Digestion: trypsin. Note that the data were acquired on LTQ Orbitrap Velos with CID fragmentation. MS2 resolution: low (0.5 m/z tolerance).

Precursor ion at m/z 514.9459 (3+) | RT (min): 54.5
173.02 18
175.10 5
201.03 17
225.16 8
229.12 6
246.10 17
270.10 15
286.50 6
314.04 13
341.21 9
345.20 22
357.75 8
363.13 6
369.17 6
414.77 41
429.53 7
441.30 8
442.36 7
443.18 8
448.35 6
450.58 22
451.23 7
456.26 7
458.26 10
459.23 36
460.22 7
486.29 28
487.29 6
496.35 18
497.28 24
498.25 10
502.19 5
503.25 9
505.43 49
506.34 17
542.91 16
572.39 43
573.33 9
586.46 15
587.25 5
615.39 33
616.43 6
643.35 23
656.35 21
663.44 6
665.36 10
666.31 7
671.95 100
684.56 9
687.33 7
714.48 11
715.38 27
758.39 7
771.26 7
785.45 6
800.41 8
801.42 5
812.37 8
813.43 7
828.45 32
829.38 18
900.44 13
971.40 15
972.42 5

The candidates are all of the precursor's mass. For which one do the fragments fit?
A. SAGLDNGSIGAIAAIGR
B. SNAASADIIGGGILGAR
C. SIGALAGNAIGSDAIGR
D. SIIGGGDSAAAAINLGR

Answer: D
The counts of b and y ions that match are 5 for A, 7 for B, 9 for C and 20 for D.

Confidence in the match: 0.99
Peak identities:
173.02 → a2 or y3++
175.10 → y1
201.03 → b2
314.04 → b3
345.20 → y3
357.75 → y7++
441.30 → y4-H2O
450.58 → b11++
459.23 → y4
460.22 → y4 isotope
486.29 → b12++
542.91 → b13++
572.39 → y5
573.33 → y5 isotope
615.39 → y14++
643.35 → y6
656.35 → b15++
671.95 → y15++
687.33 → b8
714.48 → y7
758.39 → b9
785.45 → y8
900.44 → b11
971.40 → b12
972.42 → b12 isotope